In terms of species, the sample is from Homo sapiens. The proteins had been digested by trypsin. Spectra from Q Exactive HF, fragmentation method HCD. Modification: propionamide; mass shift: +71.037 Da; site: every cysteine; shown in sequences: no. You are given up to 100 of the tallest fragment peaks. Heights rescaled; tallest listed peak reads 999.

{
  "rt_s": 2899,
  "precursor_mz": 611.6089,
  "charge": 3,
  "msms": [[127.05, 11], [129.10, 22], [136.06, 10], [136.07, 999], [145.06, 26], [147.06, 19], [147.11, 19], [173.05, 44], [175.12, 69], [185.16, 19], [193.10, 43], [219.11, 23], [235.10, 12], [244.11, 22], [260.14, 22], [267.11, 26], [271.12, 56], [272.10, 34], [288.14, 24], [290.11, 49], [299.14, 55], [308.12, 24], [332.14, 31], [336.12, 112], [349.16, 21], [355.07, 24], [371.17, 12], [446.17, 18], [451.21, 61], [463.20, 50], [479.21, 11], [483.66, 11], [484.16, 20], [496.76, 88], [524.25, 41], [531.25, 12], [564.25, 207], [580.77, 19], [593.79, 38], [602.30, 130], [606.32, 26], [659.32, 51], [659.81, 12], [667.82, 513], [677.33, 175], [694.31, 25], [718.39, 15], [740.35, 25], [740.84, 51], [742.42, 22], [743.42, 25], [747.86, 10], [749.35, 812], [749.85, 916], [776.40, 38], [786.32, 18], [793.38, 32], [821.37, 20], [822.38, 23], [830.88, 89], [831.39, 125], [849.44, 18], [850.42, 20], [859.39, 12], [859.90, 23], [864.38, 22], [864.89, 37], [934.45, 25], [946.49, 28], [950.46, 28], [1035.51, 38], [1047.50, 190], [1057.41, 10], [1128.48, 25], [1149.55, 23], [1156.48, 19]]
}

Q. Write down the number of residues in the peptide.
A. It has 14 residues.

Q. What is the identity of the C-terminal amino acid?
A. R (arginine).

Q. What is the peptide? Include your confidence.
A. DGYYMRPCVLTNCR
Probability: 0.90
Also possible: none

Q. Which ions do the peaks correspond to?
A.
136.07: Imm-Y
145.06: a2
173.05: b2
175.12: y1
244.11: int PC-CO
272.10: int PC
288.14: int MR
308.12: a3
332.14: y2-NH3
336.12: b3
349.16: y2
371.17: int PCV
446.17: y3-NH3
451.21: int YMR
463.20: y3
524.25: y8(2+)
564.25: y4
593.79: y9-NH3(2+)
602.30: y9(2+)
659.32: y5-H2O
667.82: y10(2+)
677.33: y5
740.35: y11-H2O(2+)
740.84: y11-NH3(2+)
749.35: y11(2+)
749.85: y11(2+) isotope
776.40: y6
786.32: b6
822.38: y12-NH3(2+)
830.88: y12(2+)
831.39: y12(2+) isotope
859.39: y13(2+)
859.90: y13(2+) isotope
1047.50: y8
1057.41: b8
1128.48: a9
1156.48: b9

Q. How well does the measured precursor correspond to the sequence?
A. Taking 611.6129 as the calculated m/z, the error equals -6.5 ppm.

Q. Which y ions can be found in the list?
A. y1, y2, y3, y4, y5, y6, y8, y9, y10, y11, y12 and y13.

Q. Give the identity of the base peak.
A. It is Imm-Y at m/z 136.07: the immonium ion of tyrosine.